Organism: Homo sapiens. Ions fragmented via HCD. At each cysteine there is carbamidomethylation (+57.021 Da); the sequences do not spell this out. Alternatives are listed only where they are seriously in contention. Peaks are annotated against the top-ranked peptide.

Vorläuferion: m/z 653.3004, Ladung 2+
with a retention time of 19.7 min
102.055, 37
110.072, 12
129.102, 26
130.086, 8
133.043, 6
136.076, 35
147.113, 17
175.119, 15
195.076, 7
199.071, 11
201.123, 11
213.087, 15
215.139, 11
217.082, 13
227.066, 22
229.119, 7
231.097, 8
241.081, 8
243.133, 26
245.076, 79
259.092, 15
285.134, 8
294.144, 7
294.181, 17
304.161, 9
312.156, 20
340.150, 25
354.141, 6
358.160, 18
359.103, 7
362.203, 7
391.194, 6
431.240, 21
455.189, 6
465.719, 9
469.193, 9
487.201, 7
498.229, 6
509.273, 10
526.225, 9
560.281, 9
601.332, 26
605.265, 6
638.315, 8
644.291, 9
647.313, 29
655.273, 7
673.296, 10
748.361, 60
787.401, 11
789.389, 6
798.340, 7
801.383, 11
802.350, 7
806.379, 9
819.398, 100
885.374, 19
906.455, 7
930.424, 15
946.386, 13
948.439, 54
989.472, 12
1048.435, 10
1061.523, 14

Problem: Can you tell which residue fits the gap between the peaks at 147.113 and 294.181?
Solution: Taking the difference yields 147.068, in agreement with phenylalanine (F), residue mass 147.068.

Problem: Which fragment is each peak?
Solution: [(147.113, "y1"), (294.181, "y2"), (431.240, "y3"), (560.281, "y4"), (647.313, "y5"), (748.361, "y6"), (819.398, "y7"), (948.439, "y8"), (1061.523, "y9"), (245.076, "b2"), (358.160, "b3"), (487.201, "b4"), (129.102, "y1-H2O"), (130.086, "y1-NH3"), (801.383, "y7-H2O"), (930.424, "y8-H2O"), (465.719, "y8-H2O²⁺"), (227.066, "b2-H2O"), (340.150, "b3-H2O"), (469.193, "b4-H2O"), (102.055, "a1"), (217.082, "a2"), (644.291, "precursor-H2O²⁺"), (201.123, "internal DL-CO"), (215.139, "internal LE-CO"), (229.119, "internal DL"), (243.133, "internal LE"), (285.134, "internal HF"), (354.141, "internal SEH"), (455.189, "internal TSEH"), (110.072, "H immonium")]

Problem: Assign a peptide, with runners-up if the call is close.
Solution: EDLEATSEHFK (99%)

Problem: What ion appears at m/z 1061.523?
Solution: m/z 1061.523 is y9: the last 9 residues (LEATSEHFK), charge 1+.

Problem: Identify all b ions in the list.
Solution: b2, b3 and b4.

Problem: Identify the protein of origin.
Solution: Vesicle-associated membrane protein 8 (VAMP8, Q9BV40), residues 49 to 59.